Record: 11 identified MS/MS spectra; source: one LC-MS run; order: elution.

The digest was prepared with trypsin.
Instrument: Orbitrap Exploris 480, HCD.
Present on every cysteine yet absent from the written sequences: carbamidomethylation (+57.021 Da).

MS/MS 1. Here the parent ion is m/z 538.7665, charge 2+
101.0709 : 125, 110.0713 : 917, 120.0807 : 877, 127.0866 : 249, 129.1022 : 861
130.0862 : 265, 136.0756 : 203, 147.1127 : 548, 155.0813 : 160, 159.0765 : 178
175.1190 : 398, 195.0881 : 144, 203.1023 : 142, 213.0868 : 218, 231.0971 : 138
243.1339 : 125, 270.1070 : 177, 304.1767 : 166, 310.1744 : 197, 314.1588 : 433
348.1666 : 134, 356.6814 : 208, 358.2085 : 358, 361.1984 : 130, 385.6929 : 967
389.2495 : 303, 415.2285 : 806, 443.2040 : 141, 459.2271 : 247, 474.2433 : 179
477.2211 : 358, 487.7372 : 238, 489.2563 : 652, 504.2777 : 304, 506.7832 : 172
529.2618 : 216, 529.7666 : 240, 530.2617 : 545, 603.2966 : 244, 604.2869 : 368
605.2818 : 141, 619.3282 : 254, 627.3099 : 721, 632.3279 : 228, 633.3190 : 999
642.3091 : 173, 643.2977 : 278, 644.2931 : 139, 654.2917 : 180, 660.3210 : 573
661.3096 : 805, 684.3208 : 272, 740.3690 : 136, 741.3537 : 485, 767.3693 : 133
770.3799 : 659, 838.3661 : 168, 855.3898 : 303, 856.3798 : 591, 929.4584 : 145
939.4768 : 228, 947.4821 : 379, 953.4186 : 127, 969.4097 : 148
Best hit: TGFHEDTIR at M+1
Estimated probability: 0.90
Next best: HGVSDASIYK (0.05)
Explained peaks for the first candidate: imm H at 110.0713, imm F at 120.0807, b2 at 159.0765, y1 at 175.1190, y6 2+ at 385.6929, y3 at 389.2495, b4 at 443.2040, y7 2+ at 459.2271, y8 2+ at 487.7372, y4 at 504.2777, precursor-H2O 2+ at 529.2618, precursor-H2O 2+ iso1 at 529.7666, y5 at 633.3190, y6 at 770.3799

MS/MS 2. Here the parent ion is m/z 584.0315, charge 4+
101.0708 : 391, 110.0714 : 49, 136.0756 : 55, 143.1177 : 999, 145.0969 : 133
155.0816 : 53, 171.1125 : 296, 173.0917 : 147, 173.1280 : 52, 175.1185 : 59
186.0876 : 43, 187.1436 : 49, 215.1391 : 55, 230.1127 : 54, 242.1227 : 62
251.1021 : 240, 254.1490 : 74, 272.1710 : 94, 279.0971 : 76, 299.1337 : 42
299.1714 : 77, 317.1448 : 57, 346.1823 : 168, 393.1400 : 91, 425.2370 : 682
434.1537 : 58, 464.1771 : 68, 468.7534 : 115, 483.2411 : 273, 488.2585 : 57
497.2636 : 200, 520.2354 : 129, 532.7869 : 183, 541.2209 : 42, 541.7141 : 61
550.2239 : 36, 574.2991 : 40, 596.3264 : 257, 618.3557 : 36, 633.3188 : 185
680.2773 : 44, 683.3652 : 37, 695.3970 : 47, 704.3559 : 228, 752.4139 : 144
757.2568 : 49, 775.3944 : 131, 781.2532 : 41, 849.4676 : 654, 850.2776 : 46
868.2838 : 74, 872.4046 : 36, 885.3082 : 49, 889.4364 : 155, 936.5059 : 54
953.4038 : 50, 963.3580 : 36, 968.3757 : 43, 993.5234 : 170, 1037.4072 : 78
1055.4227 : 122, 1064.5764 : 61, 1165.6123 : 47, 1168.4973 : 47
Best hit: GLQGDEHCASITAGSPGVLHGNR
Estimated probability: 0.99
Explained peaks: imm Q at 101.0708, imm H at 110.0714, a2 at 143.1177, int. TA-CO at 145.0969, int. PG at 155.0816, b2 at 171.1125, int. TA at 173.0917, y1 at 175.1185, int. QG at 186.0876, int. IT-CO at 187.1436, int. IT at 215.1391, int. TAG at 230.1127, y4 2+ at 242.1227, int. PGV at 254.1490, int. GSPG at 299.1337, b3 at 299.1714, int. TAGS at 317.1448, y3 at 346.1823, y8 2+ at 425.2370, y9 2+ at 468.7534, y4 at 483.2411, y10-H2O 2+ at 488.2585, y10 2+ at 497.2636, y11 2+ at 532.7869, y12-H2O 2+ at 574.2991, y5 at 596.3264, y14 2+ at 683.3652, y6 at 695.3970, y7 at 752.4139, y8 at 849.4676, y9 at 936.5059, y10 at 993.5234, b10-H2O at 1037.4072, b10 at 1055.4227, y12 at 1165.6123, b11 at 1168.4973
Likely co-fragmented peptide: DYNAALSEER [z=2] - b2 at 279.0971, b3 at 393.1400, b4 at 464.1771, y4 at 520.2354, y5 at 633.3188, y6 at 704.3559, y7 at 775.3944, y8 at 889.4364

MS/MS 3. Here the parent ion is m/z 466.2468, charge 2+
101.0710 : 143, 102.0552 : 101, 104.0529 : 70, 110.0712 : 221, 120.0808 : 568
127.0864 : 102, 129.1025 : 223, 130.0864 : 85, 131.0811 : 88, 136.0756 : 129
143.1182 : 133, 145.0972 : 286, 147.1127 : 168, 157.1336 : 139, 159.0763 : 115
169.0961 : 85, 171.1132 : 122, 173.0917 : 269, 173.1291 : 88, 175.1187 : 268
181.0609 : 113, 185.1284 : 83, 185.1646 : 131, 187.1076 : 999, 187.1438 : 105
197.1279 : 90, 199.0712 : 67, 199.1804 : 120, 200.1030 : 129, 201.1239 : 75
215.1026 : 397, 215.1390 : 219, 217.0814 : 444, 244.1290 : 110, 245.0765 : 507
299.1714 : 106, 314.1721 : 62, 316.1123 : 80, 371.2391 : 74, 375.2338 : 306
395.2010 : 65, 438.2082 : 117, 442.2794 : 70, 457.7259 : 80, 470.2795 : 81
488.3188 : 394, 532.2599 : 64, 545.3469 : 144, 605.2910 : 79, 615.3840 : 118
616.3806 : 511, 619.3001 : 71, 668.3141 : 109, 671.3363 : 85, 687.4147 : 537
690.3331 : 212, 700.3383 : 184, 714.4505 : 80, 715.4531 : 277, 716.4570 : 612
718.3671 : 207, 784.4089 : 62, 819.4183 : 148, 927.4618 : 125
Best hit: DEAQISLR
Estimated probability: 0.98
Explained peaks: imm Q at 101.0710, imm E at 102.0552, y1 at 175.1187, a2 at 217.0814, b2 at 245.0765, b3 at 316.1123, y3 at 375.2338, y4 at 488.3188, y5 at 616.3806, y6 at 687.4147

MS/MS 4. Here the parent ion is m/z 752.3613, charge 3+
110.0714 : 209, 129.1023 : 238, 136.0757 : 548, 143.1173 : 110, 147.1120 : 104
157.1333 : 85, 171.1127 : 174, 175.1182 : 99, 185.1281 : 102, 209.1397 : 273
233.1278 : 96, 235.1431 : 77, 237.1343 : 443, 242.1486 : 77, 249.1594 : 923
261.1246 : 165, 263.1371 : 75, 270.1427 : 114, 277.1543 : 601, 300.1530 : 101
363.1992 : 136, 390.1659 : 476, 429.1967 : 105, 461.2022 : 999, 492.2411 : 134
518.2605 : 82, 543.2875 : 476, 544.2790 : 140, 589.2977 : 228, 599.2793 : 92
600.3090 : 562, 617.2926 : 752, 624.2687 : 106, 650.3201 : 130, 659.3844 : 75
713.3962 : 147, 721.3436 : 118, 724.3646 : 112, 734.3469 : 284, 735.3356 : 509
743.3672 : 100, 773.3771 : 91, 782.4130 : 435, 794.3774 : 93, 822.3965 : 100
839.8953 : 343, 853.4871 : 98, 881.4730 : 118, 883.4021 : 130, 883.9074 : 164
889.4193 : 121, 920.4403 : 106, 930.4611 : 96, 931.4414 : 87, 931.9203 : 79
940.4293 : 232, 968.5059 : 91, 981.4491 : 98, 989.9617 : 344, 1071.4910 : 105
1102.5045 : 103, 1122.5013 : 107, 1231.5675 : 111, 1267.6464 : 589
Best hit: IYVNSPGGHVESGDSIHDMIK
Estimated probability: 0.90
Explained peaks: imm H at 110.0714, y1-H2O at 129.1023, imm Y at 136.0757, y1 at 147.1120, a2 at 249.1594, b2 at 277.1543, y13 2+ at 734.3469, y16 2+ at 839.8953, y17 2+ at 883.4021, y17 2+ iso1 at 883.9074, y18-H2O 2+ at 931.4414, y18-NH3 2+ at 931.9203, y18 2+ at 940.4293, y19-NH3 2+ at 981.4491, y19 2+ at 989.9617, y20 2+ at 1071.4910, y10 at 1102.5045, y11 at 1231.5675

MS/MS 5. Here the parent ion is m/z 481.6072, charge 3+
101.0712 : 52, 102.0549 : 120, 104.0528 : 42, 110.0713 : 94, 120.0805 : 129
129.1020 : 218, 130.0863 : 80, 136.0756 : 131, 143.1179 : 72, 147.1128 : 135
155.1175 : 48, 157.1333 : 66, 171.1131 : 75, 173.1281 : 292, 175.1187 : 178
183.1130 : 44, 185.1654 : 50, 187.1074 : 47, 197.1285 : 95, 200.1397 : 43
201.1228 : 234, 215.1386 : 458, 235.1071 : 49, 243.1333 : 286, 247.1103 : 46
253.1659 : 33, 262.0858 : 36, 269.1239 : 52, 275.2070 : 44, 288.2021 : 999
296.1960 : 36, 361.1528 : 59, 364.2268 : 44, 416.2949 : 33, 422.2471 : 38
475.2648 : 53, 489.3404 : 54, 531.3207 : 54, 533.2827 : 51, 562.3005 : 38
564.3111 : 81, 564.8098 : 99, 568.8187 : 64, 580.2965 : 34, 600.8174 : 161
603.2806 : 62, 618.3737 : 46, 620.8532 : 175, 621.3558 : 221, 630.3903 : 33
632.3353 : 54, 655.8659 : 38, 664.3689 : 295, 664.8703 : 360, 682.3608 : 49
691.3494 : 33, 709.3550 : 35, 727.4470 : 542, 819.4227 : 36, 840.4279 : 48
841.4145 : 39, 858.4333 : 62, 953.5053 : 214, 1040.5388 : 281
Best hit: IEVM(ox)NIPVDKIR
Estimated probability: 0.99
Explained peaks: imm E at 102.0549, imm M at 104.0528, y1 at 175.1187, y3-NH3 2+ at 200.1397, a2 at 215.1386, b2 at 243.1333, y2 at 288.2021, int. VM(ox)N at 361.1528, y6 2+ at 364.2268, y3 at 416.2949, y4 at 531.3207, b5 at 603.2806, y5 at 630.3903, y6 at 727.4470

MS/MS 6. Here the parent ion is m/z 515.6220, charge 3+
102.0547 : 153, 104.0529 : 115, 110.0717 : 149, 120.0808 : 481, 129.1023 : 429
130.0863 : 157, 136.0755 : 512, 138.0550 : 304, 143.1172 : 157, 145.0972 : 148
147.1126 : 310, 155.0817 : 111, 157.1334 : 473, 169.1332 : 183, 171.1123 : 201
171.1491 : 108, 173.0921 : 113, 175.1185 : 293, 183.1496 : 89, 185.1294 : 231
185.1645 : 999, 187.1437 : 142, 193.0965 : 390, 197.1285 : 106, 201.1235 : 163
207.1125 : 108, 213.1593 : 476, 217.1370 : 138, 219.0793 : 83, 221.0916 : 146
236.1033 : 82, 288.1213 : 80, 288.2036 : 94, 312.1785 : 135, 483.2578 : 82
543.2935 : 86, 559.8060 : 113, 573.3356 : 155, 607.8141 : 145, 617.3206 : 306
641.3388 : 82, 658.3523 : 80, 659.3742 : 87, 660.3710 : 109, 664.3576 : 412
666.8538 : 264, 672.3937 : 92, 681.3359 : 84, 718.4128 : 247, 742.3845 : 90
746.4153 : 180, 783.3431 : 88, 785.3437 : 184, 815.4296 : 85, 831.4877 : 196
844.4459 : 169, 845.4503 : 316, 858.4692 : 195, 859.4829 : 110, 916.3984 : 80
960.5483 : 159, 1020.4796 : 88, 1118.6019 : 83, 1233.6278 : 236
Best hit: IVVDGTELTNDLKK
Estimated probability: 0.99
Explained peaks: imm E at 102.0547, y1-H2O at 129.1023, y1-NH3 at 130.0863, y1 at 147.1126, a2 at 185.1645, b2 at 213.1593, int. GTE at 288.1213, y10 2+ at 559.8060, y11 2+ at 617.3206, y12 2+ at 666.8538, y6 at 718.4128, y7 at 831.4877, y8 at 960.5483, y10 at 1118.6019, y11 at 1233.6278

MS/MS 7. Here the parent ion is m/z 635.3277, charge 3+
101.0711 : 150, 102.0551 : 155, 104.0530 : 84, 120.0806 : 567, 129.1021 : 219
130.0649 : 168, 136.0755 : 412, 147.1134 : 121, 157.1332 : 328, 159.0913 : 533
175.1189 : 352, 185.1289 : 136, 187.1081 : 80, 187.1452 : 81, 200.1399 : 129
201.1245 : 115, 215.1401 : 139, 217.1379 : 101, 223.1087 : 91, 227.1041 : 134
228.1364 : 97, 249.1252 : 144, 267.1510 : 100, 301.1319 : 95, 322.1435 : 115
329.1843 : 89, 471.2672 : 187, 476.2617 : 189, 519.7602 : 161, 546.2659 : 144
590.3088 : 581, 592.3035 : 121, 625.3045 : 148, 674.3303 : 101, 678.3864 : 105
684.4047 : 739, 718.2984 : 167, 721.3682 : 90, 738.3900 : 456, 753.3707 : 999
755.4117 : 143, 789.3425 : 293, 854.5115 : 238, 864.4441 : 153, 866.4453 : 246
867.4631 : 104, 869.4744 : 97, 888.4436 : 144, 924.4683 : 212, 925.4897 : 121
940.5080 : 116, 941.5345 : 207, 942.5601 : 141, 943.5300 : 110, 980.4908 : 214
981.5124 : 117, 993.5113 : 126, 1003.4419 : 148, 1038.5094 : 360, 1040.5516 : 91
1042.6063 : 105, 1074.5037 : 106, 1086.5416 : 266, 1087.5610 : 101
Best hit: NQRPELWNIYNGMIR
Estimated probability: 0.99
Explained peaks: imm Q at 101.0711, imm E at 102.0551, imm M at 104.0530, imm Y at 136.0755, imm W at 159.0913, y1 at 175.1189, y4 at 476.2617, b8 2+ at 519.7602, y5 at 590.3088, b5 at 625.3045, b6-NH3 at 721.3682, b6 at 738.3900, y6 at 753.3707, y7 at 866.4453, b7 at 924.4683, y8 at 980.4908, b8 at 1038.5094
Likely co-fragmented peptide: GGITSGIPADLIR [z=2] - b3 at 228.1364, b4 at 329.1843, y6 at 684.4047, y8 at 854.5115, y9 at 941.5345

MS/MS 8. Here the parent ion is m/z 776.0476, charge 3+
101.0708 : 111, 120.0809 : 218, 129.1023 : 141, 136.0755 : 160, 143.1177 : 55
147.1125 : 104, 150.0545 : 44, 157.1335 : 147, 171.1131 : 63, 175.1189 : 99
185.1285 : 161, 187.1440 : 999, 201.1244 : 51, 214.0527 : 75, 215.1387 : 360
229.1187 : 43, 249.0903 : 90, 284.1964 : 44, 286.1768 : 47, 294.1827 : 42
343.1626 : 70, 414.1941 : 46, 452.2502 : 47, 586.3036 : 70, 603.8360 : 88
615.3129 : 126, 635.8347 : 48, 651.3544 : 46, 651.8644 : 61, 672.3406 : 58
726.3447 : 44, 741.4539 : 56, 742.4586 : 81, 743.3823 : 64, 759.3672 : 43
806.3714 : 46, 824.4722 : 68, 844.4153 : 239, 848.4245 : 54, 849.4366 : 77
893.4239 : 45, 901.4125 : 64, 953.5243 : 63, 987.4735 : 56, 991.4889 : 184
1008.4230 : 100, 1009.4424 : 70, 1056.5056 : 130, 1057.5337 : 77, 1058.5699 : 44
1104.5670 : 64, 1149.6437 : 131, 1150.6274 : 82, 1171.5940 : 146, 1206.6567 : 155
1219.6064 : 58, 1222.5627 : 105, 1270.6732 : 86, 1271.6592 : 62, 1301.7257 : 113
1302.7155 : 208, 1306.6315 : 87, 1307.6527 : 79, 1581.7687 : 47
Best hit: TLADDKTFQSDLFTQYSAFK
Estimated probability: 0.99
Explained peaks: imm Q at 101.0708, imm F at 120.0809, y1-H2O at 129.1023, imm Y at 136.0755, y1 at 147.1125, int. LA-CO at 157.1335, int. LA at 185.1285, a2 at 187.1440, int. DL-CO at 201.1244, b2 at 215.1387, int. DL at 229.1187, b3 at 286.1768, y2 at 294.1827, y7-NH3 2+ at 414.1941, y4 at 452.2502, y5 at 615.3129, y6-NH3 at 726.3447, y6 at 743.3823, y7 at 844.4153, y8 at 991.4889, y18 2+ at 1056.5056, y9 at 1104.5670, y10 at 1219.6064, b11 at 1222.5627, y11 at 1306.6315, y13 at 1581.7687

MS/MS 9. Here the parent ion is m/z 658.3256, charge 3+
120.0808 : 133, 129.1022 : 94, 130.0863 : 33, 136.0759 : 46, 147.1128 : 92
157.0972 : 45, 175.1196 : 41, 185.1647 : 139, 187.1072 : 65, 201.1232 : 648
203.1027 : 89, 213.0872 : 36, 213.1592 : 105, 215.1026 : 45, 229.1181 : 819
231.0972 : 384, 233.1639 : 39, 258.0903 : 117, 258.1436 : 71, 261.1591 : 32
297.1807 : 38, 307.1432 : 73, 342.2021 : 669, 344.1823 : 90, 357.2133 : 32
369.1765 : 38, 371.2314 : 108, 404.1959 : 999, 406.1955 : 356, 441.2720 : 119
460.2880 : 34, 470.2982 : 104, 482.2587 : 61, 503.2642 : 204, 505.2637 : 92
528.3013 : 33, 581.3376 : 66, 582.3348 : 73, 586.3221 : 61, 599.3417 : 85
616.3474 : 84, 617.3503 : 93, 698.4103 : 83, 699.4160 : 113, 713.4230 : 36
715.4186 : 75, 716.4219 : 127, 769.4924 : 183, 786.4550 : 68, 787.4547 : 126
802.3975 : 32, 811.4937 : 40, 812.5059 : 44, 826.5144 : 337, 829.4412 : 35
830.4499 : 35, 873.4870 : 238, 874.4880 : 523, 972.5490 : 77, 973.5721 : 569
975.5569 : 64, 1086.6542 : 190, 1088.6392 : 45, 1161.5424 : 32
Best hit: DVIGLGAGEPDFDTPDNIK
Estimated probability: 0.90
Explained peaks: imm F at 120.0808, y1-H2O at 129.1022, y1-NH3 at 130.0863, y1 at 147.1128, a2 at 187.1072, b2 at 215.1026, y6 2+ at 344.1823, y3-NH3 at 357.2133, y5 at 586.3221, y7 at 802.3975, y10 at 1161.5424
Likely co-fragmented peptide: DILVSAVLVPCK [z=2] - b2 at 229.1181, y2 at 307.1432, b3 at 342.2021, y3 at 404.1959, b4 at 441.2720, y4 at 503.2642, b5 at 528.3013, b6 at 599.3417, y5 at 616.3474, b7 at 698.4103, y6 at 715.4186, y7 at 786.4550, b8 at 811.4937, y8 at 873.4870, y9 at 972.5490

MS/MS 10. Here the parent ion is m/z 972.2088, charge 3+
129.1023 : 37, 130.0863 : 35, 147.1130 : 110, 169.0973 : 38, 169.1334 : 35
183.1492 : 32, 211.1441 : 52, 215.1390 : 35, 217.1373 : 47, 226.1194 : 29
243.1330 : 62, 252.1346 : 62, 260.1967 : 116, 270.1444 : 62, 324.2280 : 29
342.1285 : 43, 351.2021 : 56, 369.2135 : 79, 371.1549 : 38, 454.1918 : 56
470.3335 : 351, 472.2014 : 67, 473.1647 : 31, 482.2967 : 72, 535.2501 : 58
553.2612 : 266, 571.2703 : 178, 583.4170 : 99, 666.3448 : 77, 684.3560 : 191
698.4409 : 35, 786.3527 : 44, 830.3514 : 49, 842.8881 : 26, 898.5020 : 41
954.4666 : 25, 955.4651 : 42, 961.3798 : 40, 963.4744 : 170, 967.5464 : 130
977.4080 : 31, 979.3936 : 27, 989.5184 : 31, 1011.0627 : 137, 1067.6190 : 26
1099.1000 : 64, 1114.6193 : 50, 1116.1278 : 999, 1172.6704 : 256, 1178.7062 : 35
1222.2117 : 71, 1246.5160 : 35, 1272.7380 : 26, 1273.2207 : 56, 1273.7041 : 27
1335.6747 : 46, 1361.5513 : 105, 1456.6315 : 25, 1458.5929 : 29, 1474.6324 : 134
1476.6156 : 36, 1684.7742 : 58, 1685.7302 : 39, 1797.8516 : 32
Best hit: SDPATVIPLPQPVLLPVESSAERFPVR
Estimated probability: 0.90
Explained peaks: int. PA at 169.0973, int. IP-CO at 183.1492, int. IP at 211.1441, int. PQ at 226.1194, int. PAT-H2O at 252.1346, int. PAT at 270.1444, int. IPL at 324.2280, int. PATV at 369.2135, b4 at 371.1549, b5-H2O at 454.1918, b5 at 472.2014, int. PATVI at 482.2967, b6-H2O at 553.2612, b6 at 571.2703, b7-H2O at 666.3448, b7 at 684.3560, y16 2+ at 898.5020, y18 2+ at 1011.0627, y20 2+ at 1116.1278, y21 2+ at 1172.6704, y22 2+ at 1222.2117, y23 2+ at 1272.7380

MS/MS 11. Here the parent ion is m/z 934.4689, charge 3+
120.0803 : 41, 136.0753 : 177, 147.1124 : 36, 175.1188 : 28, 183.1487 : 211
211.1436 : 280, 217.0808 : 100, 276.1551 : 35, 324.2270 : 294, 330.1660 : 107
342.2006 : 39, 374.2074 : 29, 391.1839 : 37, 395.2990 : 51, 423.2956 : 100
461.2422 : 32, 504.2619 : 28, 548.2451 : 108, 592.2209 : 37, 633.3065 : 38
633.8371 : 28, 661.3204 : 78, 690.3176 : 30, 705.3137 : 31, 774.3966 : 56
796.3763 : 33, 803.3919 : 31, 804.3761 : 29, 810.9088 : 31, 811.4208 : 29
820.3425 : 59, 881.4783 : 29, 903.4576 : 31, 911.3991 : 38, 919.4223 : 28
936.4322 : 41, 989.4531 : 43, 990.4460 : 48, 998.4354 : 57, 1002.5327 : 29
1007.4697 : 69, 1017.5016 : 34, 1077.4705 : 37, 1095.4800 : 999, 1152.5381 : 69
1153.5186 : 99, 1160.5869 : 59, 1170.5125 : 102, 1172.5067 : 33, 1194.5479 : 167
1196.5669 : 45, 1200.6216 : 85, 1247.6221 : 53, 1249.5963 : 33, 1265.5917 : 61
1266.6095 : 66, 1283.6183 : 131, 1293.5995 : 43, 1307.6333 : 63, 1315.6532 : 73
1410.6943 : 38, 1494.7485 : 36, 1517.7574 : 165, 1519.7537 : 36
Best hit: SELYNTIDAYIPLLVPSDYEIDEK at M+1
Estimated probability: 0.90
Explained peaks: imm Y at 136.0753, y1 at 147.1124, int. IP-CO at 183.1487, int. IP at 211.1436, b2 at 217.0808, y2 at 276.1551, int. IPL at 324.2270, b3 at 330.1660, int. YIP at 374.2074, y3 at 391.1839, int. PLLV at 423.2956, y4 at 504.2619, y9 2+ at 548.2451, int. PSDYE at 592.2209, y5 at 633.3065, b6-H2O at 690.3176, y6 at 796.3763, b7-H2O at 803.3919, b7-NH3 at 804.3761, y7 at 911.3991, b8 at 936.4322, b9-H2O at 989.4531, b9-NH3 at 990.4460, y8 at 998.4354, b9 at 1007.4697, y9-H2O at 1077.4705, y9 at 1095.4800, b10-H2O at 1152.5381, b10-NH3 at 1153.5186, b10 at 1170.5125, y10 at 1194.5479, b11-H2O at 1265.5917, b11-NH3 at 1266.6095, b11 at 1283.6183, y11 at 1307.6333, y13 at 1517.7574